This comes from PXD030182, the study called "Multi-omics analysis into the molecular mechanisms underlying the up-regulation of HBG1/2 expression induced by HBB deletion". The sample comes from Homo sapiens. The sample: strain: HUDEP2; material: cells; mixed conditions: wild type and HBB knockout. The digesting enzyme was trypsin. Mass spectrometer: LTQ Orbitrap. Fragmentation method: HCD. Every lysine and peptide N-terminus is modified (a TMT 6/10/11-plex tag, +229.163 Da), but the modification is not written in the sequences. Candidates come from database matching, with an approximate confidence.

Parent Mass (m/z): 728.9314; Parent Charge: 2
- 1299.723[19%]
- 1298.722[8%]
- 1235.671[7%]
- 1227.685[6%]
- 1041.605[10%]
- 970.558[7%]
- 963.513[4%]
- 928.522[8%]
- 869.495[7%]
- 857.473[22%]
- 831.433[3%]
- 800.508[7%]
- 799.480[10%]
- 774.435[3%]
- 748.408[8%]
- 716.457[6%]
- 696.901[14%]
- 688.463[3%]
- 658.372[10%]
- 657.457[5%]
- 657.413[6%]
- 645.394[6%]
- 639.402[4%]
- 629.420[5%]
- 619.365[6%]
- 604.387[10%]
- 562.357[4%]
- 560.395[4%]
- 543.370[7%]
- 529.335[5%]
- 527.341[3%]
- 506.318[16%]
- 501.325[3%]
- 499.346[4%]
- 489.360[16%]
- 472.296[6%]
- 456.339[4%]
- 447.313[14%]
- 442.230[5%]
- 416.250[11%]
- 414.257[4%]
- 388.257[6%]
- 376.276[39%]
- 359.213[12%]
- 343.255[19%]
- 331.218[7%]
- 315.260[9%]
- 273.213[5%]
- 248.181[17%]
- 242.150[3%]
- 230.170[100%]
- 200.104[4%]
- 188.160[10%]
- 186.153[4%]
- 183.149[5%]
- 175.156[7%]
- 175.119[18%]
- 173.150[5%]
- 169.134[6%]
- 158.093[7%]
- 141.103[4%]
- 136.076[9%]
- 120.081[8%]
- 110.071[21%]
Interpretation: WLEAQIIQAR
P(correct): 99%
Runners-up: none
Modifications: only the fixed ones; Precursor mass error: +5.6 ppm; Intensity explained: 34%; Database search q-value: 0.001; Organism: Homo sapiens; Measured neutral mass: 1455.848 Da
Peak labels: 230.170: intact tag, 857.473: b5, 175.119: y1, 416.250: b1, 658.372: b3, 1041.605: y9, 799.480: y7, 928.522: y8, 970.558: b6, 158.093: y1-NH3, 388.257: a1, 529.335: b2